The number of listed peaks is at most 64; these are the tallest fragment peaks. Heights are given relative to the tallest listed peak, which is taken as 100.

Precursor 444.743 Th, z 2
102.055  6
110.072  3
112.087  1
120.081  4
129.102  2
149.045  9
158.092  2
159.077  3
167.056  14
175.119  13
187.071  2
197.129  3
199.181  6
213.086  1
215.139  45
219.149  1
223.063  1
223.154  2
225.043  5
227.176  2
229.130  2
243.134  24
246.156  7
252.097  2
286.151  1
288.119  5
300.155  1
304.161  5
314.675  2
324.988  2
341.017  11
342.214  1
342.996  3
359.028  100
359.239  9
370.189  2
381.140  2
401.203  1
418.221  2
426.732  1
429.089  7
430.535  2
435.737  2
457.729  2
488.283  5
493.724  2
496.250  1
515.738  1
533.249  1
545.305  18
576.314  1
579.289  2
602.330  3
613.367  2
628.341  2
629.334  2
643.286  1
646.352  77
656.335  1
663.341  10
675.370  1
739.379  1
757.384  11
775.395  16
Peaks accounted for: 175.12 is y(1) +R | 246.16 is y(2) +A | 359.24 is y(3) +I | 488.28 is y(4) +E | 545.31 is y(5) +G | 646.35 is y(6) +T | 775.40 is y(7) +E | 243.13 is b(2) +LE | 401.20 is b(4) +TG | 158.09 is y(1)-NH3 | 229.13 is y(2)-NH3 | 342.21 is y(3)-NH3 | 628.34 is y(6)-H2O | 314.68 is y(6)-H2O²⁺ | 757.38 is y(7)-H2O | 215.14 is a(2) | 435.74 is precursor-H2O²⁺ | 159.08 is int TG | 187.07 is int GE | 288.12 is int ETG | 300.16 is int GEI | 102.06 is Imm-E | 112.09 is Imm-R-NH3
Candidate sequences: {"LETGEIAR": "99%"}
Modifications: none
Calculated monoisotopic mass: 887.4712 Da
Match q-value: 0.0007
Protein: Polyribonucleotide nucleotidyltransferase (pnp, Q2SZN9)
Location: 20-27
Neutral mass: 887.471 Da
Order not shown by the fragments: none

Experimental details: Species listed for the study: Homo sapiens and Burkholderia thailandensis. Experimental condition: extract: total lysate (input); fraction: gel band 9. The digesting enzyme was trypsin. Source instrument: Q Exactive.